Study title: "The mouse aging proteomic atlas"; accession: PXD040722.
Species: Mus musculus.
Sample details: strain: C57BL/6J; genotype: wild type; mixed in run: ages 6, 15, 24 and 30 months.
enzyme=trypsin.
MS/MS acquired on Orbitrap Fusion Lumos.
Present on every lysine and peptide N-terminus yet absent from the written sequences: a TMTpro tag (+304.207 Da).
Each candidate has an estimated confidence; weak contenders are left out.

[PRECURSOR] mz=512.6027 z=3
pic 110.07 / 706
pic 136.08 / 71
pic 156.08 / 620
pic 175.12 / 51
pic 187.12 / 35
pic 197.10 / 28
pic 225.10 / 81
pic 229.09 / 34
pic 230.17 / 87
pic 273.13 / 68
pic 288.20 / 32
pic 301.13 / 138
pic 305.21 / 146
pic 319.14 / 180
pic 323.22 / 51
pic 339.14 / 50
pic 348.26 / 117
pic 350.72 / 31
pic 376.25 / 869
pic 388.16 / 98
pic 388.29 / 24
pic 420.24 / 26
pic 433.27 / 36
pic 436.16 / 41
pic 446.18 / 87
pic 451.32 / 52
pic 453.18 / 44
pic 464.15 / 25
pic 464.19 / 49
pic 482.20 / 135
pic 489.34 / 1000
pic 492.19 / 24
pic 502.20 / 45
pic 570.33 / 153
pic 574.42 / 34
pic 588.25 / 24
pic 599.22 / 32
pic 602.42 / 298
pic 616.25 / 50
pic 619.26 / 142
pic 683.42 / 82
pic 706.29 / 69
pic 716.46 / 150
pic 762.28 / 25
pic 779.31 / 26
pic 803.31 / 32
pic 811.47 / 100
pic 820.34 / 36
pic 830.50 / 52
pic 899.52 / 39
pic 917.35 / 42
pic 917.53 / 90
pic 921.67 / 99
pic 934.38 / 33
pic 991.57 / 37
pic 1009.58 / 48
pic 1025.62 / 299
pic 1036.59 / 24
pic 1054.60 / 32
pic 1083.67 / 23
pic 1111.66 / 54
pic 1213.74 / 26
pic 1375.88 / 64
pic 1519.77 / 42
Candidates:
#1 ALLNNSHYYH: 99%
Mods: only the fixed ones
Precursor error: +0.6 ppm
Protein match: Dihydrolipoyl dehydrogenase, mitochondrial (Dld, O08749)
Protein positions: 90-99
Measured neutral mass: 1534.786 Da
Residues the ladder does not order: none
Annotation: 489.34 b2, 376.25 b1, 110.07 imm(H), 156.08 y1, 602.42 b3, 319.14 y2, 716.46 b4, 305.21 whole tag, 619.26 y4, 301.13 y2-H2O, 482.20 y3, 348.26 a1, 388.16 int SHY, 917.53 b6, 225.10 int SH, 136.08 imm(Y), 706.29 y5, 830.50 b5, 339.14 int NSH, 464.19 y3-H2O, 502.20 int NSHY, 453.18 int NNSH, 917.35 y7-NH3, 899.52 b6-H2O, 820.34 y6, 229.09 int NN, 574.42 a3, 934.38 y7, 1054.60 b7, 803.31 y6-NH3, 197.10 int SH-CO, 1036.59 b7-H2O